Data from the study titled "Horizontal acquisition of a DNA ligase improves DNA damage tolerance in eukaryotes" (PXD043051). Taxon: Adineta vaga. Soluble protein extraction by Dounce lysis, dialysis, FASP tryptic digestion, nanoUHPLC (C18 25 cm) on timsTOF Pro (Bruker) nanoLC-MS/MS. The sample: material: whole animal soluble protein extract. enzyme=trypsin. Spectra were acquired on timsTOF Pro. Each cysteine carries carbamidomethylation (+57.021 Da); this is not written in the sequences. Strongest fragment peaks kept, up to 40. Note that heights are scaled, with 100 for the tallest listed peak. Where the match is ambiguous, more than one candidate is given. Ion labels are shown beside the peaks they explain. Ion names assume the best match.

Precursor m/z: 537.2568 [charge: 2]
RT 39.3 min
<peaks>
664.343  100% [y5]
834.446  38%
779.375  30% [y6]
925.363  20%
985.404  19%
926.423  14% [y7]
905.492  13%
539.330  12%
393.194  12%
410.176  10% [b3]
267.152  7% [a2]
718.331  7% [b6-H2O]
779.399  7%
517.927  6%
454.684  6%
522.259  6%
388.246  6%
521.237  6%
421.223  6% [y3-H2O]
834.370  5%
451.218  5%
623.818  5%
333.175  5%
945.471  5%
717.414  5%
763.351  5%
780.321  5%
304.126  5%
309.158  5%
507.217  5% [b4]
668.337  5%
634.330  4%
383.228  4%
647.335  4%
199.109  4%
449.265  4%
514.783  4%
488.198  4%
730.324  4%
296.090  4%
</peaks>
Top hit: FFDPQTYR - 0.95
Modifications: none
Calculated mass: 1072.4978 Da
Intensity explained: 42%
Bonds covered: 4 of 7
Source protein: Proline iminopeptidase (EDS130_LOCUS36820, A0A816DWI2)
Position in protein: 68-75